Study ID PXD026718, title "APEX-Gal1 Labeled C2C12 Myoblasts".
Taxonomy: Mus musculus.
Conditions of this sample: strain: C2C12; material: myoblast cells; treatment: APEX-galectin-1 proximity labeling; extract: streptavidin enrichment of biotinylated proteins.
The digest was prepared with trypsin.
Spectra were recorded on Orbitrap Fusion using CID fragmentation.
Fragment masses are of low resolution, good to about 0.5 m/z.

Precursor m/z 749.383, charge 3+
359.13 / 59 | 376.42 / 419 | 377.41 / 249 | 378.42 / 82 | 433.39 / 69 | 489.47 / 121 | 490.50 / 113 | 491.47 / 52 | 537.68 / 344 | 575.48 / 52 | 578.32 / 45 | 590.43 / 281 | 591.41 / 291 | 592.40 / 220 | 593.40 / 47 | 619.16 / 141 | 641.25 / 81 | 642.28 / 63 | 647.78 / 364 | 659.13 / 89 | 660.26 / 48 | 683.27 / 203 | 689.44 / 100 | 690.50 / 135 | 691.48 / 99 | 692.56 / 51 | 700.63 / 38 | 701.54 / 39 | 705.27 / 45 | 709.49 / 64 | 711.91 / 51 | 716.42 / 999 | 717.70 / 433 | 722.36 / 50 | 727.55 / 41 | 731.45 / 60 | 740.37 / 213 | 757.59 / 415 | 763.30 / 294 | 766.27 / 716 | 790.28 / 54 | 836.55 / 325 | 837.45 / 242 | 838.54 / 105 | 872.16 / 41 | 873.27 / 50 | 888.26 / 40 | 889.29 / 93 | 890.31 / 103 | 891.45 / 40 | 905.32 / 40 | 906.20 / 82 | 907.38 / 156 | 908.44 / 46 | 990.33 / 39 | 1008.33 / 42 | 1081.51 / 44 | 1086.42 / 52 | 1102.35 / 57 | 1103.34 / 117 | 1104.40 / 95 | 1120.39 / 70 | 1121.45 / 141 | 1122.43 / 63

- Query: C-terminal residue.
  K, that is, lysine.

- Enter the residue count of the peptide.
  16 amino acid residues.

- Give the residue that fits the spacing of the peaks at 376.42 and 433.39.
  The gap is 56.97, which matches glycine (G), residue mass 57.02.

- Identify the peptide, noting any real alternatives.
  ITDNMFC[Carbamidomethyl]AGYK[TMT6plex]PGEGK[TMT6plex]
Confidence: near certain

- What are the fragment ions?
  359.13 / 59 n/a | 376.42 / 419 y1 | 377.41 / 249 n/a | 378.42 / 82 n/a | 433.39 / 69 y2 | 489.47 / 121 n/a | 490.50 / 113 n/a | 491.47 / 52 n/a | 537.68 / 344 y6²⁺ | 575.48 / 52 n/a | 578.32 / 45 n/a | 590.43 / 281 n/a | 591.41 / 291 n/a | 592.40 / 220 n/a | 593.40 / 47 n/a | 619.16 / 141 y7²⁺ or y4 | 641.25 / 81 n/a | 642.28 / 63 n/a | 647.78 / 364 y8²⁺ | 659.13 / 89 n/a | 660.26 / 48 n/a | 683.27 / 203 y9²⁺ | 689.44 / 100 n/a | 690.50 / 135 n/a | 691.48 / 99 n/a | 692.56 / 51 n/a | 700.63 / 38 n/a | 701.54 / 39 n/a | 705.27 / 45 b6-NH3 | 709.49 / 64 n/a | 711.91 / 51 n/a | 716.42 / 999 y5 | 717.70 / 433 n/a | 722.36 / 50 b6 | 727.55 / 41 n/a | 731.45 / 60 n/a | 740.37 / 213 n/a | 757.59 / 415 n/a | 763.30 / 294 y10²⁺ | 766.27 / 716 b11²⁺ | 790.28 / 54 n/a | 836.55 / 325 y11²⁺ | 837.45 / 242 n/a | 838.54 / 105 n/a | 872.16 / 41 n/a | 873.27 / 50 n/a | 888.26 / 40 n/a | 889.29 / 93 n/a | 890.31 / 103 n/a | 891.45 / 40 n/a | 905.32 / 40 n/a | 906.20 / 82 n/a | 907.38 / 156 b14²⁺ | 908.44 / 46 n/a | 990.33 / 39 n/a | 1008.33 / 42 n/a | 1081.51 / 44 n/a | 1086.42 / 52 n/a | 1102.35 / 57 n/a | 1103.34 / 117 n/a | 1104.40 / 95 n/a | 1120.39 / 70 n/a | 1121.45 / 141 n/a | 1122.43 / 63 n/a

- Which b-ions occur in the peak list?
  b6, b11 and b14.

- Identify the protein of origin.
  Prothrombin (F2, P00735, Bos taurus), residues 547 to 562.